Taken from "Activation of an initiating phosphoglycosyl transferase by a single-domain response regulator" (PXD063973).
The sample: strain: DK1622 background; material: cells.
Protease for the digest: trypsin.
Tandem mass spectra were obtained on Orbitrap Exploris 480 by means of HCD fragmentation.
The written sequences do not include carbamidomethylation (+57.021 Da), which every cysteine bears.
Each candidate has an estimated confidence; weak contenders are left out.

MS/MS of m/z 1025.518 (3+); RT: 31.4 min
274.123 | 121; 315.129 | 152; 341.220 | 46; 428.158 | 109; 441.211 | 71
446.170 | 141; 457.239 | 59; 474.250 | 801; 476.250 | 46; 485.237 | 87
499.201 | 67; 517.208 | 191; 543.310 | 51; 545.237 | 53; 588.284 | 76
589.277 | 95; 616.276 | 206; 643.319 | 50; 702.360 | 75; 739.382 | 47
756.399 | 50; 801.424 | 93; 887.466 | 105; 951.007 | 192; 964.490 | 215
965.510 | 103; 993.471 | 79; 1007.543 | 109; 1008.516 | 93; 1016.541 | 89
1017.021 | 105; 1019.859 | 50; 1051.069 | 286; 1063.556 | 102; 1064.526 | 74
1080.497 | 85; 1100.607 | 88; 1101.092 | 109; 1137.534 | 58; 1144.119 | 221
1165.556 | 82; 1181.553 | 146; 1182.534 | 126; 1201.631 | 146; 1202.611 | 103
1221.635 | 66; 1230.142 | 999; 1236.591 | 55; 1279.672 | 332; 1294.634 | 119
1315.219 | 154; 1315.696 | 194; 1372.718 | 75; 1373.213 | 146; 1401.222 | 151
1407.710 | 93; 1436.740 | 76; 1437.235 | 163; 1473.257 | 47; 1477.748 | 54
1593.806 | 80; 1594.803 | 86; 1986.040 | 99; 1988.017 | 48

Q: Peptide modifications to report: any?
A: Modifications to report: none.

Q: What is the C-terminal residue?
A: It is arginine (R).

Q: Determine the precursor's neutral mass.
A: 3073.532 Da, calculated as (m/z − 1.00728) × 3.

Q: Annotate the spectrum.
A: y4 at 474.25, y5 +D at 589.28, y6 +L at 702.36, y7 +V at 801.42, y8 +Y at 964.49, y9 +V at 1063.56, y13 at 1477.75, y13 2+ at 739.38, y17 2+ at 951.01, y18 2+ +I at 1007.54, y19 2+ +S at 1051.07, y20 2+ +V at 1100.61, y21 2+ +S at 1144.12, y22 2+ +D at 1201.63, y23 2+ +G at 1230.14, y24 2+ +V at 1279.67, y26 2+ +DA at 1372.72, y27 2+ +G at 1401.22, y28 2+ +A at 1436.74, b3 +MAA at 274.12, b5 +GD at 446.17, b6 +A at 517.21, b7 +V at 616.28, y23-NH3 2+ at 1221.64, b5-H2O at 428.16, b6-H2O at 499.20, a7 at 588.28, int. AAGD at 315.13, y26 2+ M+1 at 1373.21, y28 2+ M+1 at 1437.24

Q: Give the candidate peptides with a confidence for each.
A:
1) MAAGDAVGDSVSIGRPIANTQVYVLDPAMR - confident, 99%